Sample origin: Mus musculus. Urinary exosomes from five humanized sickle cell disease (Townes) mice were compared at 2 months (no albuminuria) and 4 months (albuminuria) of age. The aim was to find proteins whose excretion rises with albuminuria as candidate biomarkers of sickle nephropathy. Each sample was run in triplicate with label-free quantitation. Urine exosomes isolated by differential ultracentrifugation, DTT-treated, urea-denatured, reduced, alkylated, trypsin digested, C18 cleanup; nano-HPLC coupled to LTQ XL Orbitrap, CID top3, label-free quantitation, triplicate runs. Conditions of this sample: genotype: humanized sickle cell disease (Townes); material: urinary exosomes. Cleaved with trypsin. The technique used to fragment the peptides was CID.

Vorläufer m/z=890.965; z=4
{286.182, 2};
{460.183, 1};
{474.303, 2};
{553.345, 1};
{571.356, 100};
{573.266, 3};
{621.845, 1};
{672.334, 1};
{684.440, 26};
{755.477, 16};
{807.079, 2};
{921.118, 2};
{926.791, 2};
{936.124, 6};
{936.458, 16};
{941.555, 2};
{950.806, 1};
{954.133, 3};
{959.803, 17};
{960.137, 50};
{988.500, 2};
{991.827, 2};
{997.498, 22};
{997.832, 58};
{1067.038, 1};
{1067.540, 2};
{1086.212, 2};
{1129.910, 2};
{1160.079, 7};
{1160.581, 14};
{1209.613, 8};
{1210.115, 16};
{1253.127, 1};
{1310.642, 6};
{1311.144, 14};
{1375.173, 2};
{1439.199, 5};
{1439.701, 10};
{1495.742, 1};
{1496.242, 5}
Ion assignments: y5 571.356, b26^3 isotope 997.832, b25^3 isotope 960.137, y6 684.440, b26^3 997.498, b25^3 959.803, b21^2 isotope 1210.115, b24^3 isotope 936.458, y7 755.477, b23^2 isotope 1311.144, b20^2 isotope 1160.581, b25^2 isotope 1439.701, b21^2 1209.613, b20^2 1160.079, b23^2 1310.642, b24^3 936.124, b26^2 isotope 1496.242, b25^2 1439.199, b19^2 isotope 1067.540, y8 941.555, y4 474.303, y5^2 286.182, b22^2 1253.127, b26^2 1495.742, y11^2 621.845, y5-H2O 553.345, internal SDWA 460.183, b19^2 1067.038
Possible identities: {"LIQNDVGHPFSLAVFEDHLWVSDWAIPSVIR": "90%"}
Modified residues: none
Chemical formula: C167H246N42O45
Explained intensity: 94%
Bond coverage: 9 of 30
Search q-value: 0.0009
From protein: Pro-epidermal growth factor (Egf, P01132)
Organism: Mus musculus
Residues whose order the peaks leave open: L1-L19, S28-R31